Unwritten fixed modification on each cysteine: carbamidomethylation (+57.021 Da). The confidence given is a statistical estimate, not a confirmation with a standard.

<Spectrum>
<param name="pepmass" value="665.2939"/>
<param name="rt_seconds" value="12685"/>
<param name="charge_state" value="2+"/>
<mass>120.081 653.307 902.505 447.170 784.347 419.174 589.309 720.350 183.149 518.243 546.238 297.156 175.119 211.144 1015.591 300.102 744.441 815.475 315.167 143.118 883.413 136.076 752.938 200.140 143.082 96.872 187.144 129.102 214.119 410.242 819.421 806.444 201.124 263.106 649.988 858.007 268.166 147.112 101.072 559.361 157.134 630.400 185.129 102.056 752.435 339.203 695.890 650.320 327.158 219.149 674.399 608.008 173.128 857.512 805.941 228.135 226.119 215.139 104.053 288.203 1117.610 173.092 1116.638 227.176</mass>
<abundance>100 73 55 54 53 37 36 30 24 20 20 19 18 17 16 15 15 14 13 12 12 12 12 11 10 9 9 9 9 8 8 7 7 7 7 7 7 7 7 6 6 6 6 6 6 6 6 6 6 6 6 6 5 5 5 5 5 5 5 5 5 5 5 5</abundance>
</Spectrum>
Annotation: 175.119 y1, 653.307 y5, 327.158 y5^2, 784.347 y6, 883.413 y7, 300.102 b3, 447.170 b4, 546.238 b5, 589.309 y5-CH4SO, 720.350 y6-CH4SO, 819.421 y7-CH4SO, 419.174 a4, 518.243 a5, 101.072 immonium Q, 104.053 immonium M, 120.081 immonium F
What it could be: {"[-17.0265]-QGMFVMPFM[+15.9949]SR": "99%"}
Mods: cyclisation to pyroglutamate on the N-terminus and oxidation on M9; Formula: C59H88N14O15S3; Calculated mass: 1328.5716 Da; Mass error: +1.3 ppm; Bond coverage: 5 of 10; Observed mass: 1328.573 Da

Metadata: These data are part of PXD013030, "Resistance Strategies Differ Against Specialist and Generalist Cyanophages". Conditions of this sample: organism: Synechococcus; treatment: cyanophage infection. The digest was prepared with trypsin. For these measurements the instrument was Q Exactive and fragmentation was done by HCD.